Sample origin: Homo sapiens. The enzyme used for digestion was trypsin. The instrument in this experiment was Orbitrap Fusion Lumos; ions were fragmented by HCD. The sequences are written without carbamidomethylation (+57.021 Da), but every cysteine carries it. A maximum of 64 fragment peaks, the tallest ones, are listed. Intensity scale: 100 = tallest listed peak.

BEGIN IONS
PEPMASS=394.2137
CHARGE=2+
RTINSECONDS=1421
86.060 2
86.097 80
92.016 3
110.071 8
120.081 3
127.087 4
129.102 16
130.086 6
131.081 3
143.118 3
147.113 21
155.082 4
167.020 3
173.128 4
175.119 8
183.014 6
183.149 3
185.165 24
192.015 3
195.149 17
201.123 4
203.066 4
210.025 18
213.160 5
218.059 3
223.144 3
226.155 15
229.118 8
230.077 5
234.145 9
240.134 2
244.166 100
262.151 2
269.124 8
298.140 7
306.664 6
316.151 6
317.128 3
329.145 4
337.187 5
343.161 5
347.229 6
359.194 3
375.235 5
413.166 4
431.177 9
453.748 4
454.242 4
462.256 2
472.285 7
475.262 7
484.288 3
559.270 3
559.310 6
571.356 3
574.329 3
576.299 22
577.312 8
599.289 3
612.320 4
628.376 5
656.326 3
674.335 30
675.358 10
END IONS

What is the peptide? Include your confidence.
LN[Deamidated]SIDPK, 99%

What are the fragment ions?
- L/I immonium, 86.097
- y1-H2O, 129.102
- y1-NH3, 130.086
- y1, 147.113
- a2, 201.123
- internal N[Deamidated]S, 203.066
- y2-H2O, 226.155
- b2, 229.118
- y2, 244.166
- b3-H2O, 298.140
- b3, 316.151
- y3, 359.194
- internal N[Deamidated]SID, 431.177
- y5, 559.310
- y6-H2O, 656.326
- y6, 674.335